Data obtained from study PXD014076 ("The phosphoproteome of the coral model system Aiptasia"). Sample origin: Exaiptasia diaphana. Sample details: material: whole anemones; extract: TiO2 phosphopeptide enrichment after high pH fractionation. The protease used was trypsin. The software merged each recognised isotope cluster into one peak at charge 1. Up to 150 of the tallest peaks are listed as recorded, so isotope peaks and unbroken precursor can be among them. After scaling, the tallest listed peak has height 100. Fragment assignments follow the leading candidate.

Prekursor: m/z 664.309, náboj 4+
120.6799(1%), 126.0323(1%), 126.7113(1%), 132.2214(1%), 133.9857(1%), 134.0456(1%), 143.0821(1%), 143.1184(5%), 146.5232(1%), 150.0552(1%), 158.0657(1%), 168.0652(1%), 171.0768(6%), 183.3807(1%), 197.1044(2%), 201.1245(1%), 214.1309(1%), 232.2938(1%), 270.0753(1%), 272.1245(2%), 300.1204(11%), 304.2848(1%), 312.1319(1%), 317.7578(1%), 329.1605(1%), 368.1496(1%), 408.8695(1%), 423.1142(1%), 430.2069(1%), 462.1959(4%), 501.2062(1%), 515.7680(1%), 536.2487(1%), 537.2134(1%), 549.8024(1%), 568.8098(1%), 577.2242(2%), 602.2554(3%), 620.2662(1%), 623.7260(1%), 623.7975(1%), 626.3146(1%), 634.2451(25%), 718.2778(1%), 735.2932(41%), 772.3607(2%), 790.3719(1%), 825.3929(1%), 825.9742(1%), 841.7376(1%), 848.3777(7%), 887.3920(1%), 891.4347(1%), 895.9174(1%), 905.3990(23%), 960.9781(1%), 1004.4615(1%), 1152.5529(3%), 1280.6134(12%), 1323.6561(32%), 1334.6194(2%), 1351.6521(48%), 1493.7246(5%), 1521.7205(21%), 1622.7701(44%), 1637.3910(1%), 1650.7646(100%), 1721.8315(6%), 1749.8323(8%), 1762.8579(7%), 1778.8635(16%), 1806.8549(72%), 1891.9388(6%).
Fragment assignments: none
Interpretation: not identified
Precursor neutral mass: 2653.207 Da